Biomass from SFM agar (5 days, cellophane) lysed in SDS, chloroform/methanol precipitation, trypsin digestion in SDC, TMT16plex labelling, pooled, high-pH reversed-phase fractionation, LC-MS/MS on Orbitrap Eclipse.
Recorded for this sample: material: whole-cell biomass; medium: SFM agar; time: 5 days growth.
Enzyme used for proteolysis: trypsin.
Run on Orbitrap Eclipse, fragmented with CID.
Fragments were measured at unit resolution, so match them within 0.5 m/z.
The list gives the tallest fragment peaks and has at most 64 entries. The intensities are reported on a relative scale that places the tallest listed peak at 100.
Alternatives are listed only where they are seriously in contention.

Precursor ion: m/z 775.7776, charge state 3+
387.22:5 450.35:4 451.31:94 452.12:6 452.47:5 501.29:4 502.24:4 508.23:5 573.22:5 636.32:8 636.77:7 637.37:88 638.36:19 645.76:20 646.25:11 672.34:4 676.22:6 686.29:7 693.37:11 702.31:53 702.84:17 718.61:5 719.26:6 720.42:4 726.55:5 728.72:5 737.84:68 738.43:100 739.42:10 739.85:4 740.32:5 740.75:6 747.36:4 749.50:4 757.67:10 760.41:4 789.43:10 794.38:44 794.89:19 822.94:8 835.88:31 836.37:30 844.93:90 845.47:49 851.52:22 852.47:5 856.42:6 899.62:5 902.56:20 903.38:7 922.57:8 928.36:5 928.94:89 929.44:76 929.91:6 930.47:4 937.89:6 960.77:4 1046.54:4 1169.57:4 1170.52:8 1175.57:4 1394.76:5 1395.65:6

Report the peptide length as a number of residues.
It has 15 residues.

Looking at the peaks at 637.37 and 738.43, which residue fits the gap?
The spacing comes out at 101.06. That corresponds to threonine (T), residue mass 101.05.

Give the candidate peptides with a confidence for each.
[TMTpro]-EEILLGSDELAITWK[TMTpro] (confidence 0.99)

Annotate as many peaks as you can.
451.31,y1
637.37,y2
738.43,y3
851.52,y4
922.57,y5
676.22,b3
789.43,b4
902.56,b5
1046.54,b7
645.76,b9^2+
702.31,b10^2+
737.84,b11^2+
794.38,b12^2+
844.93,b13^2+
693.37,b10-H2O^2+
835.88,b13-H2O^2+
928.94,b14-H2O^2+
452.12,y1 iso1
638.36,y2 iso1
739.42,y3 iso1
852.47,y4 iso1
903.38,b5 iso1

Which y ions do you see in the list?
y1, y2, y3, y4 and y5.

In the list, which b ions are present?
b3, b4, b5, b7, b9, b10, b11, b12 and b13.

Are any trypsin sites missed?
Missed cleavages: none.